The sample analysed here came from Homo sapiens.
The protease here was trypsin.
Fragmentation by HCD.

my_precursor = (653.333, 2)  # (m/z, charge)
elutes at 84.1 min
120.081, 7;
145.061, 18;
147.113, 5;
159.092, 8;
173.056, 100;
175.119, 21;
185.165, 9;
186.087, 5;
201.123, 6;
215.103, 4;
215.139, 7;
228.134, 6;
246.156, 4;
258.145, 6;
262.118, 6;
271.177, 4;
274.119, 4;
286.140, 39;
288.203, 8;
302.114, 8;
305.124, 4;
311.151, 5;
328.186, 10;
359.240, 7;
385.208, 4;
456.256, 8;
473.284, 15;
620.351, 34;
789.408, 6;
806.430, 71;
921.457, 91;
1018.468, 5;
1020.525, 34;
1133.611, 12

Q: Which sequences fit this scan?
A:
- [Carbamyl]-EIVDWFNALR [99%]

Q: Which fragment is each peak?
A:
y1 175.119
y2 288.203
y3 359.240
y4 473.284
y5 620.351
y6 806.430
y7 921.457
y8 1020.525
y9 1133.611
b1 173.056
b2 286.140
b3 385.208
b8 1018.468
y2-NH3 271.177
y4-NH3 456.256
y6-NH3 789.408
a1 145.061
a2 258.145
int(NA) 186.087
int(VD) 215.103
int(FN) 262.118
int(DW-CO) 274.119
int(DW) 302.114
int(IVD) 328.186
imm. F 120.081
imm. W 159.092

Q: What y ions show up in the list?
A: y1, y2, y3, y4, y5, y6, y7, y8 and y9.

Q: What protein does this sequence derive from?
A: Arf-GAP with dual PH domain-containing protein 1 (ADAP1, O75689), residues 217 to 226 (other genes whose proteins hold it: 1).

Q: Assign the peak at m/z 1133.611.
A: m/z 1133.611 is identified as y9, representing the last 9 residues (IVDWFNALR), charge 1+.